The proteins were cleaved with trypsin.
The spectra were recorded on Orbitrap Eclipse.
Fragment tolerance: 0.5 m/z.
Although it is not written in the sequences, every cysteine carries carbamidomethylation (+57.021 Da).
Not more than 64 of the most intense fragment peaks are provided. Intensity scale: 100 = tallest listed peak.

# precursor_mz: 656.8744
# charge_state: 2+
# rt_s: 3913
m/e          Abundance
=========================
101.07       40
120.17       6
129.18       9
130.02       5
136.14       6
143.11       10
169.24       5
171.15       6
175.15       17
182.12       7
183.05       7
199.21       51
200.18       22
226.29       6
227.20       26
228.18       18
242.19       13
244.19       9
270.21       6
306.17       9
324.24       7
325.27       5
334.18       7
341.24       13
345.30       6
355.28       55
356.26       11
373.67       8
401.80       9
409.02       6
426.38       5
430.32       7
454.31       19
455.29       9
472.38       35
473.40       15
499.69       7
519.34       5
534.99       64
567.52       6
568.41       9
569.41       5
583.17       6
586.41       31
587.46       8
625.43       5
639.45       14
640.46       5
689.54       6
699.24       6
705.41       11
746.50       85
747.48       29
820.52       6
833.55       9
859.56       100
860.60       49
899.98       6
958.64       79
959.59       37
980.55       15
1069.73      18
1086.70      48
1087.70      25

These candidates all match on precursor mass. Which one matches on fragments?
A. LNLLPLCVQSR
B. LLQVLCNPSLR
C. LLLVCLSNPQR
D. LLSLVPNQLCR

Option B, LLQVLCNPSLR. The matched b and y ions number 7 for A, 13 for B, 3 for C and 4 for D.

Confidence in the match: confident
Peak annotations: 175.15 [y1], 199.21 [a2], 227.20 [b2], 270.21 [y2-H2O], 355.28 [b3], 356.26 [b3 isotope], 373.67 [y6++], 426.38 [a4], 430.32 [y7++], 454.31 [b4 or y4-H2O], 472.38 [y4], 473.40 [y4 isotope], 534.99 [y9-H2O++], 567.52 [b5], 568.41 [y5-H2O], 586.41 [y5], 587.46 [y5 isotope], 746.50 [y6], 747.48 [y6 isotope], 859.56 [y7], 860.60 [y7 isotope], 958.64 [y8], 959.59 [y8 isotope], 1086.70 [y9], 1087.70 [y9 isotope]